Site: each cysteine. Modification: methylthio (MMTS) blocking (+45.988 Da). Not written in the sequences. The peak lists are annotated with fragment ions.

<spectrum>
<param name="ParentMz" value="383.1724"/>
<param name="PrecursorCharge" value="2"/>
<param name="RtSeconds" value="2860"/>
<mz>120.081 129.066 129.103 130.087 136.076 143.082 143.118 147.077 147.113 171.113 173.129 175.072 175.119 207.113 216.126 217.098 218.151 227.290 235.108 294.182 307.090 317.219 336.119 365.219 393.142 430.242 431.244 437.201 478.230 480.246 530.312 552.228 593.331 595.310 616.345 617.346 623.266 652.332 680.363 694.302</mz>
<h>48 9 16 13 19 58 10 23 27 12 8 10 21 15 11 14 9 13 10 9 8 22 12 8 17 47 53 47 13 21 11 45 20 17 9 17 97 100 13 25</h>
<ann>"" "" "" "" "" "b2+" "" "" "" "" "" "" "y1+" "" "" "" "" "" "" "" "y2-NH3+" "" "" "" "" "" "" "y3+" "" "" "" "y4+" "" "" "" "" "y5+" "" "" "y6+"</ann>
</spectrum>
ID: AAADLCR [99%]
PTMs: only the fixed ones; Calculated mass: 764.3309 Da; Precursor error: -0.9 ppm; Matched intensity: 31%; Backbone bonds with an ion: 5 of 6; Measured neutral mass: 764.330 Da; Order taken from the database: L5-C6

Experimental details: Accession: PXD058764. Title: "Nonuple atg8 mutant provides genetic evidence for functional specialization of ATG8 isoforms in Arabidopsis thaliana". Material from Arabidopsis thaliana was analysed. The protease used was trypsin. Acquisition: HCD on Orbitrap Exploris 480.